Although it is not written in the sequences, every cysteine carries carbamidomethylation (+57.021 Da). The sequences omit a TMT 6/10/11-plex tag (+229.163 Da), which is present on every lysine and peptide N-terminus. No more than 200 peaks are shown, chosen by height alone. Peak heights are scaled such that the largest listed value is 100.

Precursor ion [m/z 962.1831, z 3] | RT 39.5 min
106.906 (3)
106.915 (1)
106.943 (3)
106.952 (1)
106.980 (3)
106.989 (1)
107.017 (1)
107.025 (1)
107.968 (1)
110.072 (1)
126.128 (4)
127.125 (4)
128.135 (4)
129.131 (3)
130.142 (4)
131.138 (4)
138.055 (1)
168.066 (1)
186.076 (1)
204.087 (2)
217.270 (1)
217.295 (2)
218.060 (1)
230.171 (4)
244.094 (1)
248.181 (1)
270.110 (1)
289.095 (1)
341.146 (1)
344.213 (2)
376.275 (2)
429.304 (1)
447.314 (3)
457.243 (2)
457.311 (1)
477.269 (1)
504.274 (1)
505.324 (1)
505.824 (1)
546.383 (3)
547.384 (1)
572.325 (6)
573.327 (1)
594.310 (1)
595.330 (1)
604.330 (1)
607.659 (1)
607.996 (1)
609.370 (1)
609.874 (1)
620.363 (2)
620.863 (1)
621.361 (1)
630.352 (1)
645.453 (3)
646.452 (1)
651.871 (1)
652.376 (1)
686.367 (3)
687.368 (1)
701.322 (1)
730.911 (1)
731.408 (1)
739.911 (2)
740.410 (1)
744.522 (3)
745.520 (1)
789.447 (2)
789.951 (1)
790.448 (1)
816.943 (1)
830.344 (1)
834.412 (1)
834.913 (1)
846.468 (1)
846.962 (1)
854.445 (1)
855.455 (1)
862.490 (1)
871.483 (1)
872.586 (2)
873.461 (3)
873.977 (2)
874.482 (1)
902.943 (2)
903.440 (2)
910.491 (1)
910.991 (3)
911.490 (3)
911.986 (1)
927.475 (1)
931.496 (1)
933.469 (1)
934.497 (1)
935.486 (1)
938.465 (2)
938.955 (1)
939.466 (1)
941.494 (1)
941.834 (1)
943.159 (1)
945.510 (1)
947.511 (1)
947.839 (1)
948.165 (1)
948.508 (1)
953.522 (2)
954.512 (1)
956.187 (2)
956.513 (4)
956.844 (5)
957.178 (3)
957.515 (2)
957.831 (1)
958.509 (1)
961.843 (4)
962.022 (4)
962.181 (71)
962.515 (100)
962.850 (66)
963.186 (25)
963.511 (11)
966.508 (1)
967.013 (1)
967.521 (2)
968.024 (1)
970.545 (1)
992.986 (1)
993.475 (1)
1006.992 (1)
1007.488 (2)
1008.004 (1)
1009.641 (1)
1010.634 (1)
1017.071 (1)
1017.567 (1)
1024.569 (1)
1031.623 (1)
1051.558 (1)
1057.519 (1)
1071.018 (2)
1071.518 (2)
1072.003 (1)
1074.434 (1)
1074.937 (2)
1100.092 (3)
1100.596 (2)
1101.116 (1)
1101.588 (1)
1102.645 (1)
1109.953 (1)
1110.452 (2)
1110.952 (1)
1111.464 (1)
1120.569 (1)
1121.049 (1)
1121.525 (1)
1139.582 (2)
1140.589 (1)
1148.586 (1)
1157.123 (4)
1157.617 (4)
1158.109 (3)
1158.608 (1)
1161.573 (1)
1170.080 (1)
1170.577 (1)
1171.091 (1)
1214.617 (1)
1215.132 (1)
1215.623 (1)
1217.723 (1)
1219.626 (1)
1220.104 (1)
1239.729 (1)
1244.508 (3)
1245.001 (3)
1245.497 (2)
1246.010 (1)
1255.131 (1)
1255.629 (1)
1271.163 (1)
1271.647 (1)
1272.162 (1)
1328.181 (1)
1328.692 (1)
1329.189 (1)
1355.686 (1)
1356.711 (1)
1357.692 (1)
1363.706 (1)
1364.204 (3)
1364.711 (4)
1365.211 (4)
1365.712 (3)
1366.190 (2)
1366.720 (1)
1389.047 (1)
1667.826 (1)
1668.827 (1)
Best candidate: NIDNPAVADIYTEHAHQVVVAK and a sodium ion in place of a proton (+21.982 Da), position not fixed by the fragments (prob. 0.90)
From protein: WD repeat-containing protein 1 (Wdr1, Q5RKI0) | Species: Rattus norvegicus
Marked peaks: immonium H 110.072; reporter 126.128; reporter 127.125; reporter 128.135; reporter 129.131; reporter 130.142; reporter 131.138; tag ion 230.171; b_1 344.213; y_1 376.275; a_2 429.304; y_2 447.314; y_7^2 505.324; y_7^2 M+1 505.824; y_3 546.383; y_3 M+1 547.384; b_3 572.325; b_3 M+1 573.327; y_9^2 609.370; y_9^2 M+1 609.874; y_4 645.453; y_4 M+1 646.452; b_4 686.367; b_4 M+1 687.368; y_5 744.522; y_5 M+1 745.520; y_12^2 816.943; b_6 854.445; b_6 M+1 855.455; y_6 872.586; b_14^2 902.943; b_14^2 M+1 903.440; b_15^2 938.465; b_7 953.522; prec-H2O^3 956.187; prec-NH3^3 956.513; prec-NH3^3 M+1 956.844; prec-NH3^3 M+2 957.178; prec-NH3^3 M+3 957.515; prec^3 962.181; prec^3 M+1 962.515; prec^3 M+2 962.850; prec^3 M+3 963.186; y_15^2 966.508; y_15^2 M+1 967.013; y_15^2 M+2 967.521; y_15^2 M+3 968.024; b_16^2 1006.992; b_16^2 M+1 1007.488; y_7 1009.641; b_8 1024.569; y_17^2 1051.558; b_17^2 1071.018; b_17^2 M+1 1071.518; y_18^2 1100.092; y_18^2 M+1 1100.596; b_18^2 1120.569; b_9 1139.582; b_9 M+1 1140.589; y_19-NH3^2 1148.586; y_19^2 1157.123; y_19^2 M+1 1157.617; y_19^2 M+2 1158.109; y_19^2 M+3 1158.608; b_19-NH3^2 1161.573; b_19^2 1170.080; b_19^2 M+1 1170.577; y_20^2 1214.617; y_9 1217.723; b_20^2 1219.626; b_21^2 1255.131; b_21^2 M+1 1255.629; y_21^2 1271.163; b_13 1667.826; b_13 M+1 1668.827

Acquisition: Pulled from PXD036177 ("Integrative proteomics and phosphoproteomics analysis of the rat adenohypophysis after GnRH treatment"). This sample is of Rattus norvegicus origin. Recorded for this sample: material: adenohypophysis; multiplexed conditions: negative control and GnRH (gonadorelin) treated. Protein digestion was performed with trypsin. Note that the data were acquired on Q Exactive HF with HCD fragmentation.